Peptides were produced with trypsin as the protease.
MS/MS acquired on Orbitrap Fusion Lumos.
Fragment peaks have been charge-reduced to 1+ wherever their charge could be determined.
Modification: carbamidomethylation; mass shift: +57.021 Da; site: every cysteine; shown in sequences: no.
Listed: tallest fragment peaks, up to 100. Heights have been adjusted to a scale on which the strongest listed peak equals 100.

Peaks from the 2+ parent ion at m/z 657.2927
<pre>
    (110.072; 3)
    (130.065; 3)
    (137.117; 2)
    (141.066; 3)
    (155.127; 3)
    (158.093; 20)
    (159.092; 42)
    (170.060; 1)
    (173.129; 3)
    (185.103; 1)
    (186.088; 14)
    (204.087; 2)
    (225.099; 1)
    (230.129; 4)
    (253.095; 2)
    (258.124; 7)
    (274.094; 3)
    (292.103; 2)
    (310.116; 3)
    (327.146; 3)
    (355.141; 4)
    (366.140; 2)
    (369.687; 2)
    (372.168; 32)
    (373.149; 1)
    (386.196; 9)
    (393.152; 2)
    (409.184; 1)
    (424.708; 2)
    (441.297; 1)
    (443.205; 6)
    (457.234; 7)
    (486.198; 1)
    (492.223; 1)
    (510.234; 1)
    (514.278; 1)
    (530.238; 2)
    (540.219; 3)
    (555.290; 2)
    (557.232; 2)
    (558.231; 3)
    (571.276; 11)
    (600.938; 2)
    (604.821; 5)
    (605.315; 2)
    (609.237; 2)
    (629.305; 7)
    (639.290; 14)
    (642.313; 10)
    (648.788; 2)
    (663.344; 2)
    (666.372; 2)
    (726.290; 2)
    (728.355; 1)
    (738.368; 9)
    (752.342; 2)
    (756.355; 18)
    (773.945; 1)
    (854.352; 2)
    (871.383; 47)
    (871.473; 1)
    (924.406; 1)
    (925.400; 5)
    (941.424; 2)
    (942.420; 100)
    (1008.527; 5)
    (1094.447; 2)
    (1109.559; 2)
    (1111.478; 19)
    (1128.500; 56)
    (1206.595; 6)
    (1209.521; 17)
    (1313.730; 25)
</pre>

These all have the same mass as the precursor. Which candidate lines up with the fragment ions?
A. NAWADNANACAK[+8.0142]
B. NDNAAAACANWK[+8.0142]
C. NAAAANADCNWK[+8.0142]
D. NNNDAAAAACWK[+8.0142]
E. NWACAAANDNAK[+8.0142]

A, NAWADNANACAK[+8.0142]. For the b and y ions, the match counts are 13 for A, 3 for B, 3 for C, 1 for D and 3 for E.

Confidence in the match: high
Labelled peaks: 942.420 y9 | 1128.500 y10 | 871.383 y8 | 159.092 immonium W | 372.168 b3 | 158.093 a2 | 1111.478 y10-NH3 | 756.355 y7 | 186.088 b2 | 571.276 y5 | 642.313 y6 | 386.196 y3 | 457.234 y4 | 258.124 AW internal | 443.205 b4 | 925.400 y9-NH3 | 230.129 AW-CO internal | 355.141 b3-NH3 | 558.231 b5 | 540.219 b5-H2O | 155.127 y1 | 137.117 y1-H2O | 854.352 y8-NH3 | 726.290 b7-NH3 | 530.238 a5 | 924.406 y9-H2O | 373.149 WAD internal